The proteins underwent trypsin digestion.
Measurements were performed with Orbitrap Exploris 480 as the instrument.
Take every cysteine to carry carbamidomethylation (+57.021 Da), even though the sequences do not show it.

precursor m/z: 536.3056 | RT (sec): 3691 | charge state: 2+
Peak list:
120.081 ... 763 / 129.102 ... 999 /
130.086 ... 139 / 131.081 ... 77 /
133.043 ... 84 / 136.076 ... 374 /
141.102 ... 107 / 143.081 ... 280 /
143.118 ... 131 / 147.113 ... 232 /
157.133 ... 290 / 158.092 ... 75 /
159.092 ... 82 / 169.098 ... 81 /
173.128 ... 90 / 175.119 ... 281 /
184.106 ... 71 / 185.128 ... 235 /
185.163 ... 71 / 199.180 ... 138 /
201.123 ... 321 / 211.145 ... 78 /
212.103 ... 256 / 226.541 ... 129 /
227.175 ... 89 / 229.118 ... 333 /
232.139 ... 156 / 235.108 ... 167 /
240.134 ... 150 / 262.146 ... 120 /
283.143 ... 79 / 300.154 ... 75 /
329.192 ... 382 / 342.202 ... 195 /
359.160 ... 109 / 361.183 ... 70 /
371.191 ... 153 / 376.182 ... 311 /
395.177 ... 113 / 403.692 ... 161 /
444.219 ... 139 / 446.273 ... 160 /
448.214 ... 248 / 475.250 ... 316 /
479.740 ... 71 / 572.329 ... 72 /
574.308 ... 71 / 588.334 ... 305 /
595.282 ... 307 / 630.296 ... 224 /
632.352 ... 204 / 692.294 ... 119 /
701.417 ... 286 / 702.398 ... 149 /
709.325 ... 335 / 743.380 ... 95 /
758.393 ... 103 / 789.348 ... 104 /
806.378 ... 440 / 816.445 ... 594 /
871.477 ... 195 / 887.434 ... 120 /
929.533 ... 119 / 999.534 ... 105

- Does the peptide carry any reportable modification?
  No, nothing to report.

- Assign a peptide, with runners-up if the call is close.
  AAIDILVNDK
Estimated confidence: 99%
Not ruled out: none found

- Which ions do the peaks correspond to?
  147.113: y_1
376.182: y_3
475.250: y_4
588.334: y_5
701.417: y_6
816.445: y_7
929.533: y_8
143.081: b_2
371.191: b_4
129.102: y_1-18
130.086: y_1-17
300.154: internal-AID
342.202: internal-IDI
Probably co-isolated: MKLIESVPNFSEGR (3+, m/z 536.28): y_1 175.119, y_2 232.139, y_3 361.183, y_4 448.214, y_5 595.282, y_6 709.325, y_7 806.378